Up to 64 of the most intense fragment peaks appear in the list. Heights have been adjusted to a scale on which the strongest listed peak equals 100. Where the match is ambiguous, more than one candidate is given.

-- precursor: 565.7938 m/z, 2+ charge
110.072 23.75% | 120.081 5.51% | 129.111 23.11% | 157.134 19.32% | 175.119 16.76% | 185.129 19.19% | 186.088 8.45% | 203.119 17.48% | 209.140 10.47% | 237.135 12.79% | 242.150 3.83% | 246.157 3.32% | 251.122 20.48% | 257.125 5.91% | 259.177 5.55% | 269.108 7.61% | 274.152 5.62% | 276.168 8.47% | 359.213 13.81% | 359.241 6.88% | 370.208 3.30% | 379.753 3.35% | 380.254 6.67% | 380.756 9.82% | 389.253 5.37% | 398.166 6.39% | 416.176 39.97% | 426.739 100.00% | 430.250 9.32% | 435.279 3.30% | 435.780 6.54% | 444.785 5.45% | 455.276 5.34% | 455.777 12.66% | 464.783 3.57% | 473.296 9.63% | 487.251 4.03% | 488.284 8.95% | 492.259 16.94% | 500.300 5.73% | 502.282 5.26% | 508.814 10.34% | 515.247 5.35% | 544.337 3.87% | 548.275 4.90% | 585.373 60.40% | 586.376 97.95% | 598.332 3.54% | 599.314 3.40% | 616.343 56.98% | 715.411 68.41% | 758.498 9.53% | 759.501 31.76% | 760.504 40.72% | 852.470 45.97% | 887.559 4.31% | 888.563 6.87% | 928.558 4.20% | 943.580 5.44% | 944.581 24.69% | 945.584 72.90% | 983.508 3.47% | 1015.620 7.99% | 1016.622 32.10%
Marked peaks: 175.12 is y1 +R | 246.16 is y2 +A | 359.24 is y3 +L | 488.28 is y4 +E | 616.34 is y5 +Q | 715.41 is y6 +V | 852.47 is y7 +H | 426.74 is y7++ | 983.51 is y8 +M | 492.26 is y8++ | 416.18 is b3 +FMH | 515.25 is b4 +V | 598.33 is y5-H2O | 599.31 is y5-NH3 | 398.17 is b3-H2O | 251.12 is a2 | 487.25 is a4 | 110.07 is imm(H) | 120.08 is imm(F)
Peptide call: FMHVQELAR, almost certain, 99%
Elemental formula: C50H79N15O13S; Calculated monoisotopic mass: 1129.5702 Da; Error: +2.5 ppm; Share of listed intensity explained: 39%; Cleavages seen: 8 of 8; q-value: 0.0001; Protein: UDP-N-acetylglucosamine 1-carboxyvinyltransferase (murA, Q2KCP0); Position in protein: 344-352; Taxon: Rhizobium etli; Neutral mass: 1129.573 Da; Residues the ladder does not order: none

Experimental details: Organism of origin: Rhizobium etli CFN 42. Experimental condition: strain: CFN42; material: free-living cells; setting: free-living culture; time: 6 h growth; medium: minimal medium with ammonium chloride and succinate. The protease here was trypsin. Acquired on LTQ with HCD.